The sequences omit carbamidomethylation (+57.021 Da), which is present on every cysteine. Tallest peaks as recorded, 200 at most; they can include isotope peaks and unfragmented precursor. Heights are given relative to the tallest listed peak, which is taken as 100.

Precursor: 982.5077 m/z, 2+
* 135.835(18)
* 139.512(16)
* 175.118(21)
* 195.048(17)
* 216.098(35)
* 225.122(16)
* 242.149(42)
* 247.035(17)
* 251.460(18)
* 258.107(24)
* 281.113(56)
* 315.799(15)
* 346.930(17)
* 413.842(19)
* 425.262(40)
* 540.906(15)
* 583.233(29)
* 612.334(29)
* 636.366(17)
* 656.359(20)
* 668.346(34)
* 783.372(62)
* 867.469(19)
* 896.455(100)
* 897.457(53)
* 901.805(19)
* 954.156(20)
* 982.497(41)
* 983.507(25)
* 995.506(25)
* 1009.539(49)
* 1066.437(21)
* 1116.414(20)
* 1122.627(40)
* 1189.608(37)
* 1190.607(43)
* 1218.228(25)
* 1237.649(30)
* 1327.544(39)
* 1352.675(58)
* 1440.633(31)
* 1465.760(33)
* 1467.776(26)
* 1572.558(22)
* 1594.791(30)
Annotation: 175.118 y1 +R, 425.262 y3 +HL, 668.346 y5 +QD, 783.372 y6 +D, 896.455 y7 +L, 1009.539 y8 +I, 1122.627 y9 +L, 1237.649 y10 +D, 1352.675 y11 +D, 1465.760 y12 +L, 1594.791 y13 +E, 242.149 b2 +LQ, 612.334 b5 +QEL, 225.122 b2-NH3, 258.107 int QE, 897.457 y7 isotope
Best candidate: LQQELDDLILDQDHLR - 0.99
PTMs: none; Elemental formula: C84H138N24O30; Mass error: -0.1 ppm; Matched intensity: 48%; Source protein: Myosin-9 (MYH9, A0A671YDP7); Measured neutral mass: 1963.001 Da; Stretches of unproven order: L1-Q2, Q12-D13, H14-L15

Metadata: The origin of the sample is Sparus aurata. The sample: material: skin mucus; treatment: hypoxia. Enzyme used for proteolysis: trypsin. Data acquired on Q Exactive.